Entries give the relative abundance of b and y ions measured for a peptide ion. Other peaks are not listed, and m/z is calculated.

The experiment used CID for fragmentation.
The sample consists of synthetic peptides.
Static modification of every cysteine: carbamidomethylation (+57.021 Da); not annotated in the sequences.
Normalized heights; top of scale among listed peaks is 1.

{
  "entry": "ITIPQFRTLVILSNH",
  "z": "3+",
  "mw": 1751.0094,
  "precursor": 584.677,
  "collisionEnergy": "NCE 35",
  "mass": [215.139,270.120,292.164,328.223,341.698,357.152,398.240,425.276,428.756,470.236,479.279,526.814,535.821,553.334,583.320,600.348,641.898,664.378,682.388,698.440,700.403,712.904,741.956,769.446,795.472,798.977,819.970,856.504,896.520,957.552,1052.621,1070.636,1169.704,1282.788,1424.801],
  "intensity": [0.026,0.009,0.008,0.006,0.016,0.047,0.002,0.004,0.010,0.080,0.020,0.066,0.074,0.005,0.001,0.007,0.061,0.014,0.093,0.017,0.005,1.000,0.009,0.356,0.003,0.007,0.104,0.004,0.003,0.007,0.001,0.010,0.009,0.001,0.001],
  "label": ["b2+","y2+","y5++","b3+","y6++","y3+","y7++","b4+","b7++","y4+","b8++","y9++","b9++","b5+","y5+","y10++","b11++","y11++","y6+","b12++","b6+","y12++","b13++","y13++","y7+","b14++","y14++","b7+","y8+","b8+","y9+","b9+","b10+","b11+","y12+"]
}

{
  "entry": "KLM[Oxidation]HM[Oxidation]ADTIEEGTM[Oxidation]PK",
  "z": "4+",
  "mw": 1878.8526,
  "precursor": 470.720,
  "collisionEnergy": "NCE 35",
  "mass": [147.113,176.098,195.114,196.104,225.110,242.186,244.166,246.628,248.789,275.139,287.132,320.814,337.162,339.660,358.509,372.680,389.222,391.201,401.523,404.181,430.194,444.537,463.544,480.717,492.249,497.227,511.247,526.281,537.260,546.239,549.270,568.761,578.590,584.593,601.781,604.279,666.302,673.316,677.797,678.313,694.813,744.353,745.337,746.326,807.355,859.380,920.439,960.428,1136.514],
  "intensity": [0.006,0.002,0.003,0.002,0.003,0.008,0.064,0.009,0.003,0.042,0.002,0.052,0.010,0.086,0.096,0.014,0.013,0.029,0.427,0.173,0.030,0.307,0.002,0.379,0.050,0.024,0.008,0.007,1.000,0.030,0.222,0.013,0.014,0.025,0.608,0.024,0.086,0.008,0.004,0.162,0.010,0.004,0.003,0.001,0.027,0.001,0.001,0.003,0.001],
  "label": ["y1+","b4+++","b3++","y3++","b5+++","b2+","y2+","y4++","b6+++","y5++","b7+++","b8+++","b5++","y6++","b9+++","b6++","b3+","y3+","b10+++","y7++","b7++","b11+++","b12+++","b8++","y4+","b13+++","y9++","b4+","b9++","b14+++","y5+","y10++","b15+++","y15+++","b10++","y11++","b11++","b5+","y12++","y6+","b12++","b6+","b13++","y13++","y7+","b7+","y8+","b8+","y10+"]
}

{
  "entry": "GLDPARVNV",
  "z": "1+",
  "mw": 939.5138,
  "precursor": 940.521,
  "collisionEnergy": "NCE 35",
  "mass": [286.140,331.198,383.193,454.230,487.299,558.336,610.331,655.389,709.399,770.416,823.442,883.500],
  "intensity": [0.001,0.001,0.001,0.001,0.004,0.002,0.010,1.000,0.005,0.007,0.012,0.001],
  "label": ["b3+","y3+","b4+","b5+","y4+","y5+","b6+","y6+","b7+","y7+","b8+","y8+"]
}

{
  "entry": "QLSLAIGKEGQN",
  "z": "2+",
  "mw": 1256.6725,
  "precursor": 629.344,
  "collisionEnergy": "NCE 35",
  "mass": [242.150,261.119,318.141,329.182,373.196,406.255,442.266,447.183,465.256,499.287,508.772,513.303,563.317,565.314,575.278,626.387,632.300,683.409,745.384,811.504,816.421,929.505,940.546,997.568,1016.537,1125.626,1129.621],
  "intensity": [0.120,0.028,0.034,0.049,0.028,0.043,0.077,0.091,0.096,0.048,0.036,0.308,0.282,0.026,0.219,0.001,0.048,0.090,1.000,0.083,0.608,0.151,0.075,0.063,0.401,0.112,0.006],
  "label": ["b2+","y2+","y3+","b3+","y7++","b8++","b4+","y4+","y9++","b10++","y10++","b5+","b11++","y11++","y5+","b6+","y6+","b7+","y7+","b8+","y8+","y9+","b9+","b10+","y10+","b11+","y11+"]
}

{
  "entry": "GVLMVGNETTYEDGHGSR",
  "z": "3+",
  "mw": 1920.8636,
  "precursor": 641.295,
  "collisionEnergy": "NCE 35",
  "mass": [257.130,262.151,270.181,314.644,319.172,379.165,401.222,456.231,460.696,500.290,511.220,513.253,557.312,561.744,626.265,628.280,671.354,683.287,711.798,761.332,800.397,802.357,826.852,830.867,883.394,901.445,920.386,1002.492,1021.433,1122.481,1165.556,1251.524],
  "intensity": [0.004,0.001,0.078,0.003,0.004,0.006,0.086,0.004,0.007,0.211,0.017,0.006,0.038,0.052,0.067,0.016,0.007,0.111,1.000,0.663,0.006,0.002,0.562,0.005,0.290,0.003,0.003,0.003,0.008,0.001,0.001,0.001],
  "label": ["y5++","y2+","b3+","y6++","y3+","y7++","b4+","y4+","y8++","b5+","y9++","y5+","b6+","y10++","y11++","y6+","b7+","y12++","y13++","y14++","b8+","b15++","y15++","b16++","y16++","b9+","y8+","b10+","y9+","y10+","b11+","y11+"]
}

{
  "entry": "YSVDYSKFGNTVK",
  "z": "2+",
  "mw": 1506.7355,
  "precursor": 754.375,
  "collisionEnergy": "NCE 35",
  "mass": [246.181,251.103,333.184,347.229,350.171,397.232,422.198,461.272,465.198,518.293,524.243,579.793,581.264,628.261,665.362,715.293,793.457,843.388,880.489,990.457,1043.552,1047.478,1158.579,1161.521,1257.647,1262.569,1344.679,1361.637],
  "intensity": [0.113,0.247,0.132,0.082,0.040,0.522,0.047,0.216,0.504,0.451,0.054,0.262,0.205,0.214,1.000,0.307,0.484,0.126,0.852,0.078,0.440,0.082,0.339,0.134,0.020,0.050,0.070,0.048],
  "label": ["y2+","b2+","y6++","y3+","b3+","y7++","b7++","y4+","b4+","y5+","b9++","y10++","b10++","b5+","y6+","b6+","y7+","b7+","y8+","b8+","y9+","b9+","y10+","b10+","y11+","b11+","y12+","b12+"]
}

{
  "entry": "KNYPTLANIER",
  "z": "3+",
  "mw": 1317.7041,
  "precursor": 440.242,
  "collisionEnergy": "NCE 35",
  "mass": [136.074,175.119,209.126,243.145,252.134,266.148,301.666,302.658,304.162,358.208,359.200,394.719,406.208,408.732,417.246,451.740,457.259,503.261,508.282,531.289,538.790,572.803,595.812,602.326,604.309,715.410,717.393,788.430,816.457,902.473,913.510],
  "intensity": [0.008,0.063,0.027,0.012,0.008,0.171,0.342,0.158,0.435,0.214,0.146,1.000,0.089,0.024,0.334,0.175,0.068,0.021,0.341,0.904,0.036,0.076,0.034,0.449,0.259,0.090,0.381,0.098,0.005,0.037,0.002],
  "label": ["imm(Y)","y1+","y3++","b2+","b4++","y4++","y5++","b5++","y2+","y6++","b6++","b7++","b3+","y7++","y3+","b8++","y8++","b4+","b9++","y4+","y9++","b10++","y10++","y5+","b5+","y6+","b6+","b7+","y7+","b8+","y8+"]
}